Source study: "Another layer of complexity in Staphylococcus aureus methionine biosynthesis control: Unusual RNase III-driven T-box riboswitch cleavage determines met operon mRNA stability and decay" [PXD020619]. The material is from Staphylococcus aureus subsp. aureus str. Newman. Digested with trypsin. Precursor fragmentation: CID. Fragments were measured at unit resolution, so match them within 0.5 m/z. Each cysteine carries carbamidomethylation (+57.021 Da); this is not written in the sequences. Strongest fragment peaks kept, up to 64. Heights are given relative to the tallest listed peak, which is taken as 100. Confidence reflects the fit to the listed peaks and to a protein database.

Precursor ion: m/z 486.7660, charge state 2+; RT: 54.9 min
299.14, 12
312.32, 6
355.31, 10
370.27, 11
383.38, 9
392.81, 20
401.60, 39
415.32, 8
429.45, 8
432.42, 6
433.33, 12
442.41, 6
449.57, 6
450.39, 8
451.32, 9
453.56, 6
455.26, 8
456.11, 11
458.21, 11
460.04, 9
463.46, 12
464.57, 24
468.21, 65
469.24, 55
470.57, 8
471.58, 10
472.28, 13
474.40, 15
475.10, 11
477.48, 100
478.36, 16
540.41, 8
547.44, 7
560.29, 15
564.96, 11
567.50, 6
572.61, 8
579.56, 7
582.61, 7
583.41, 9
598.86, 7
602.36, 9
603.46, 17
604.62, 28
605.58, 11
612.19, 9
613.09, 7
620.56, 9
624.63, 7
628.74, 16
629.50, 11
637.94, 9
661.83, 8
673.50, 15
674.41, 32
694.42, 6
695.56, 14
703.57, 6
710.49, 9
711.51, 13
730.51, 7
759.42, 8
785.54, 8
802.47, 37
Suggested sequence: GIQALGYDK(+8.01)
Conf.: 99%
Mods: a heavy SILAC label on K9
Elemental formula: C37[13C]6H69N9[15N]2O14
Monoisotopic mass: 971.5167 Da
Mass error: +0.7 ppm
Bonds covered: 5 of 8
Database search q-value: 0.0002
Protein match: Uncharacterized protein (NWMN_0011, A0A0H3KD65)
Organism: Staphylococcus aureus
Labelled peaks:
299.14, 12 b3
312.32, 6 n/a
355.31, 10 n/a
370.27, 11 b4
383.38, 9 n/a
392.81, 20 n/a
401.60, 39 y7 2+
415.32, 8 y3-H2O
429.45, 8 n/a
432.42, 6 n/a
433.33, 12 y3
442.41, 6 n/a
449.57, 6 n/a
450.39, 8 n/a
451.32, 9 n/a
453.56, 6 n/a
455.26, 8 n/a
456.11, 11 n/a
458.21, 11 n/a
460.04, 9 n/a
463.46, 12 n/a
464.57, 24 n/a
468.21, 65 n/a
469.24, 55 n/a
470.57, 8 n/a
471.58, 10 n/a
472.28, 13 n/a
474.40, 15 n/a
475.10, 11 n/a
477.48, 100 p-H2O 2+
478.36, 16 n/a
540.41, 8 b6
547.44, 7 n/a
560.29, 15 n/a
564.96, 11 n/a
567.50, 6 n/a
572.61, 8 n/a
579.56, 7 n/a
582.61, 7 n/a
583.41, 9 n/a
598.86, 7 n/a
602.36, 9 n/a
603.46, 17 y5
604.62, 28 n/a
605.58, 11 n/a
612.19, 9 n/a
613.09, 7 n/a
620.56, 9 n/a
624.63, 7 n/a
628.74, 16 n/a
629.50, 11 n/a
637.94, 9 n/a
661.83, 8 n/a
673.50, 15 n/a
674.41, 32 y6
694.42, 6 n/a
695.56, 14 n/a
703.57, 6 b7
710.49, 9 n/a
711.51, 13 n/a
730.51, 7 n/a
759.42, 8 n/a
785.54, 8 y7-NH3
802.47, 37 y7